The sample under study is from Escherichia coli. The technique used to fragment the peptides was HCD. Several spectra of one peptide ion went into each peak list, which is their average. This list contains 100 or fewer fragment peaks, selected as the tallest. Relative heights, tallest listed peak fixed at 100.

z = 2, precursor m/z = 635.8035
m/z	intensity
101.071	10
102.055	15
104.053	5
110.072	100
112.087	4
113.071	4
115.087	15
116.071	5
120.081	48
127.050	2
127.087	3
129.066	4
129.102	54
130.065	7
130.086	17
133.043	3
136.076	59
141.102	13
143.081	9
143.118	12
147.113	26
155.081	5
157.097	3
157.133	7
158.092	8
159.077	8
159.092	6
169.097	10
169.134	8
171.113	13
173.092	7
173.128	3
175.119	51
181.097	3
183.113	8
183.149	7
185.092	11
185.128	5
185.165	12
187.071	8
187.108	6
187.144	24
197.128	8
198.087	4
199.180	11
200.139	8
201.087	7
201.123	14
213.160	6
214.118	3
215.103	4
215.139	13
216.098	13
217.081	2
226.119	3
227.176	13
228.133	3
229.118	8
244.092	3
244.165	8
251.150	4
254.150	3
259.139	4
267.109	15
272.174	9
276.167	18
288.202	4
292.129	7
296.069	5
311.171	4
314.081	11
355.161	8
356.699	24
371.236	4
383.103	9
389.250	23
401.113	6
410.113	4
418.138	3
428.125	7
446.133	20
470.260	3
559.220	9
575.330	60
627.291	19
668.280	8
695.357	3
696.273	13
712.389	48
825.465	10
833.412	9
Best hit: C[+39.9949]STNLHWITR
Posterior probability: 0.99
PTMs: cyclised carbamidomethylation on C1; Calculated mass: 1269.5924 Da; Explained intensity: 40%; Protein: Putative glutamine amidotransferase YafJ (yafJ, Q47147); Protein positions: 186-195; Taxon: Escherichia coli; Order not fixed by the main ion series: C1-T3
Peak annotations: 110.072: immonium H, 112.087: immonium R-NH3, 158.092: y1-NH3+, 159.092: immonium W, 175.119: y1+, 259.139: y2-NH3+, 276.167: y2+, 314.081: b3-H2O+, 356.699: y5++, 371.236: y3-H2O+, 389.250: y3+, 418.138: a4+, 428.125: b4-H2O+, 446.133: b4+, 470.260: y7++, 559.220: b5+, 575.330: y4+, 627.291: parent-NH3++, 668.280: a6+, 695.357: y5-NH3+, 696.273: b6+, 712.389: y5+, 825.465: y6+